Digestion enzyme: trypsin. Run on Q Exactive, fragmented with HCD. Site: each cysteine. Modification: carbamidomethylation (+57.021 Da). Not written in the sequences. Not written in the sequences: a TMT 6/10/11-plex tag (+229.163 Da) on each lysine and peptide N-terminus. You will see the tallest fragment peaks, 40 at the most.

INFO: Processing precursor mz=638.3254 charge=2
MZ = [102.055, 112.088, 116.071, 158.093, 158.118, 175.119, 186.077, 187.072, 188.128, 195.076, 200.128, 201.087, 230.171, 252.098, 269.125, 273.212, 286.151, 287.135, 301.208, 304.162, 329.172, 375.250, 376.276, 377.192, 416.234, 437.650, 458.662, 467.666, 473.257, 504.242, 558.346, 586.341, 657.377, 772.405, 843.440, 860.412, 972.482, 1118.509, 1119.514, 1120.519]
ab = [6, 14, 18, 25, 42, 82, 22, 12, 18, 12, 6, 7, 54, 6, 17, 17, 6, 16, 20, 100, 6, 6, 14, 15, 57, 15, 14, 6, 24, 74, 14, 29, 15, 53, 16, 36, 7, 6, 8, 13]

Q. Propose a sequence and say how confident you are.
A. AEAAEAAEER
Chance of being right: 95%

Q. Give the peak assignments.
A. {"175.12": "y1+", "304.16": "y2+", "504.24": "y4+", "301.21": "b1+", "772.41": "b6+", "843.44": "b7+", "972.48": "b8+", "158.09": "y1-NH3+", "286.15": "y2-H2O+", "287.14": "y2-NH3+", "273.21": "a1+", "201.09": "EA internal", "102.06": "immonium E", "112.09": "immonium R-NH3", "230.17": "intact tag"}